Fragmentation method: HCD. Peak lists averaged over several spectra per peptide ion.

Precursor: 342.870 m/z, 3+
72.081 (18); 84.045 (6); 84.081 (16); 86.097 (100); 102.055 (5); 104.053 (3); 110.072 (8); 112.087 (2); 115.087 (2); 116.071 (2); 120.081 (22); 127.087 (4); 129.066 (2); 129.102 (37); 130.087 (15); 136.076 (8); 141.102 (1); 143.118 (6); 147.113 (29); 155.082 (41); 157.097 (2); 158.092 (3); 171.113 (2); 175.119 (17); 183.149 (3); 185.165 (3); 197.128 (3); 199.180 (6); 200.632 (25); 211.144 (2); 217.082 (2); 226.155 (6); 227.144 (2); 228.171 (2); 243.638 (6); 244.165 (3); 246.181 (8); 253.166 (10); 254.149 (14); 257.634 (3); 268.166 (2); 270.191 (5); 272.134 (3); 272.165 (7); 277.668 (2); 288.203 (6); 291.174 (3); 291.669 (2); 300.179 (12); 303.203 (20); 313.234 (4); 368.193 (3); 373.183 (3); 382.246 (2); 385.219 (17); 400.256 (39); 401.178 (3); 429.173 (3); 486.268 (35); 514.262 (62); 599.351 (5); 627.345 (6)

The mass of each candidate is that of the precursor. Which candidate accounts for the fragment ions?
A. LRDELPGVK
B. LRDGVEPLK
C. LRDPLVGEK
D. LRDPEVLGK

A
Matched b and y ions by option: 10 for A, 3 for B, 3 for C and 3 for D.

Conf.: 99%
Marked peaks: 147.113 y1+ +K; 246.181 y2+ +V; 303.203 y3+ +G; 400.256 y4+ +P; 200.632 y4++; 270.191 b2+ +LR; 385.219 b3+ +D; 514.262 b4+ +E; 257.634 b4++; 627.345 b5+ +L; 129.102 y1-H2O+; 130.087 y1-NH3+; 228.171 y2-H2O+; 382.246 y4-H2O+; 253.166 b2-NH3+; 127.087 b2-NH3++; 368.193 b3-NH3+; 486.268 a4+; 599.351 a5+; 155.082 int. PG; 157.097 int. GV; 183.149 int. LP-CO; 211.144 int. LP; 254.149 int. PGV; 268.166 int. LPG; 272.134 int. RD; 401.178 int. RDE; 72.081 immonium V; 84.045 immonium E-H2O; 84.081 immonium K-NH3; 86.097 immonium L/I; 102.055 immonium E; 112.087 immonium R-NH3